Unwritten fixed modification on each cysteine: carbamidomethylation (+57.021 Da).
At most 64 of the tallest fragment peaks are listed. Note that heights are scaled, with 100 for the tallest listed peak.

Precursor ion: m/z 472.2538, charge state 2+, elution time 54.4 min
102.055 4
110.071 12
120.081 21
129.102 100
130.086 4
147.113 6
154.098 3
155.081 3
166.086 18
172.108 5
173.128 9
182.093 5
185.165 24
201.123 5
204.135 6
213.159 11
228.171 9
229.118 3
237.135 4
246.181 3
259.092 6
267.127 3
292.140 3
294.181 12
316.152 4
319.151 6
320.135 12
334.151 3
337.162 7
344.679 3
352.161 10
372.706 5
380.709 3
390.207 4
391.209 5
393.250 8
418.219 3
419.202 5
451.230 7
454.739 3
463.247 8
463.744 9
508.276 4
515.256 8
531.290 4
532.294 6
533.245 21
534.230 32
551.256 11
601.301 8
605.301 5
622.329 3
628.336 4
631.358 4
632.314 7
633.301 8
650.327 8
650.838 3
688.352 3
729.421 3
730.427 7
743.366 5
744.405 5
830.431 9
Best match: QAHVDVKF
P(correct): 99%
Mods: none | Theoretical neutral mass: 942.4923 Da | Precursor error: +0.8 ppm | Matched intensity: 49% | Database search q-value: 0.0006 | Source protein: Succinate--CoA ligase [ADP-forming] subunit beta, mitochondrial (SUCLA2, Q9P2R7) | Neutral mass: 942.493 Da | Residues the ladder does not order: Q1-A2
Peak annotations:
102.055 4 ?
110.071 12 H immonium
120.081 21 F immonium
129.102 100 ?
130.086 4 ?
147.113 6 ?
154.098 3 ?
155.081 3 ?
166.086 18 y1
172.108 5 a2
173.128 9 ?
182.093 5 b2-H2O
185.165 24 ?
201.123 5 ?
204.135 6 ?
213.159 11 ?
228.171 9 internal-VK
229.118 3 ?
237.135 4 internal-HV
246.181 3 ?
259.092 6 ?
267.127 3 b5-H2O++
292.140 3 ?
294.181 12 y2
316.152 4 ?
319.151 6 b3-H2O
320.135 12 b3-NH3
334.151 3 ?
337.162 7 b3
344.679 3 ?
352.161 10 internal-HVD
372.706 5 y6++
380.709 3 b7-H2O++
390.207 4 ?
391.209 5 ?
393.250 8 y3
418.219 3 b4-H2O
419.202 5 b4-NH3
451.230 7 internal-HVDV
454.739 3 ?
463.247 8 precursor-H2O++
463.744 9 precursor-NH3++
508.276 4 y4
515.256 8 ?
531.290 4 ?
532.294 6 ?
533.245 21 b5-H2O
534.230 32 b5-NH3
551.256 11 b5
601.301 8 ?
605.301 5 ?
622.329 3 a6
628.336 4 ?
631.358 4 ?
632.314 7 b6-H2O
633.301 8 b6-NH3
650.327 8 b6
650.838 3 ?
688.352 3 ?
729.421 3 ?
730.427 7 ?
743.366 5 ?
744.405 5 y6
830.431 9 ?

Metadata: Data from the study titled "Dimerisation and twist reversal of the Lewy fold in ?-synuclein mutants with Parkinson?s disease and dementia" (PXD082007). Species: Homo sapiens. Recorded for this sample: material: brain; extract: sarkosyl-insoluble fraction; method: label-free LC-MS/MS, Q Exactive Plus. The proteins had been digested by trypsin. Acquired with HCD fragmentation.